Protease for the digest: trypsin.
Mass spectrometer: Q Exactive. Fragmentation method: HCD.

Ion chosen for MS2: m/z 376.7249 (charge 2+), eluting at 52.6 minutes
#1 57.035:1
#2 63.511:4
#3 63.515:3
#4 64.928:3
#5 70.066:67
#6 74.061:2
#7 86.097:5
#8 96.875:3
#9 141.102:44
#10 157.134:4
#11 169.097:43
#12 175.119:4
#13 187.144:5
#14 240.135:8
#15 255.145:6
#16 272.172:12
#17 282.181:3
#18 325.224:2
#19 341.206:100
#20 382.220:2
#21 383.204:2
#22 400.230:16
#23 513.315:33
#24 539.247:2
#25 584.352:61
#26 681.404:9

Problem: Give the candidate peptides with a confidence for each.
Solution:
1. APAIQPR 99%

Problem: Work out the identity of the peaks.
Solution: 341.206 (y6++), 70.066 (immonium P), 584.352 (y5), 141.102 (a2), 169.097 (b2), 513.315 (y4), 400.230 (y3), 272.172 (y2), 681.404 (y6), 240.135 (b3), 255.145 (y2-NH3), 86.097 (immonium L/I), 175.119 (y1), 282.181 (internal PAI), 382.220 (y3-H2O), 383.204 (y3-NH3)

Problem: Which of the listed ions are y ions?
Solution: y1, y2, y3, y4, y5 and y6.